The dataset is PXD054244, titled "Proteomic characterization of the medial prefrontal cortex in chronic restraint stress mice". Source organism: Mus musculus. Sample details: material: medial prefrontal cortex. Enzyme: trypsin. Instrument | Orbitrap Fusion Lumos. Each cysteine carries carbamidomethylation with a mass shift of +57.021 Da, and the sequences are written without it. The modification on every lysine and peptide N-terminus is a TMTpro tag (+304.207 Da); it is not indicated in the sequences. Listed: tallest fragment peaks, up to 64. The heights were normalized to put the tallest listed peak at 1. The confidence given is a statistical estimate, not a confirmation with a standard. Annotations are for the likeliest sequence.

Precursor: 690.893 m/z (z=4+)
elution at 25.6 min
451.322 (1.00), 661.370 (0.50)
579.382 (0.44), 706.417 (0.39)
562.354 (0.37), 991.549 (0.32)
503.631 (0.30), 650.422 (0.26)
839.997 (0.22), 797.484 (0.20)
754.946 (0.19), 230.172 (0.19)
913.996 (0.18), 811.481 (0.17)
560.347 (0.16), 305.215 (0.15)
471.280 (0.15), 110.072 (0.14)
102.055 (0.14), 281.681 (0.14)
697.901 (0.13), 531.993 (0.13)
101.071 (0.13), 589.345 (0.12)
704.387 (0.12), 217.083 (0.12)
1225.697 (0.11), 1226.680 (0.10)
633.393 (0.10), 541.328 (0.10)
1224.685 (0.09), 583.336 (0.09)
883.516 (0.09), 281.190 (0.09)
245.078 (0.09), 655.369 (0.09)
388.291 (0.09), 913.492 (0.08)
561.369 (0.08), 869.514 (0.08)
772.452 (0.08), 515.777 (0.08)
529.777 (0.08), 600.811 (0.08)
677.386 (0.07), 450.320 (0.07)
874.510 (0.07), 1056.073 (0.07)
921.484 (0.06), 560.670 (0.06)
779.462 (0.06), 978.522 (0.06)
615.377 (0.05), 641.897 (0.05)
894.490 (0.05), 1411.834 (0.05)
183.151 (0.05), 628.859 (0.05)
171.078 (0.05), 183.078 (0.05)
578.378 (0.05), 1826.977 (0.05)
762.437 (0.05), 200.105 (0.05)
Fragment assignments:
451.32  y1+
579.38  y2+
650.42  y3+
779.46  y4+
894.49  y5+
641.90  b5++
1411.83  b6+
706.42  b6++
471.28  b6+++
754.95  b7++
503.63  b7+++
811.48  b8++
541.33  b8+++
840.00  b9++
883.52  b10++
589.35  b10+++
991.55  b12++
661.37  b12+++
1056.07  b13++
704.39  b13+++
561.37  y2-H2O+
562.35  y2-NH3+
281.68  y2-NH3++
633.39  y3-NH3+
762.44  y4-NH3+
978.52  y6-NH3+
697.90  b6-NH3++
874.51  b10-H2O++
200.11  int. AQ
217.08  int. TD
245.08  int. DE
101.07  imm. Q
102.06  imm. E
305.22  intact tag
Best candidate: RKPEYEPIGSTDEAQK (confidence 99%)
Theoretical neutral mass: 2759.5275 Da
Matched intensity: 69%
Bonds covered: 11 of 15
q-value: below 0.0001
Protein: ADP-ribosylation factor GTPase-activating protein 3 (Arfgap3, Q9D8S3)
Organism: Mus musculus
Stretches of unproven order: R1-Y5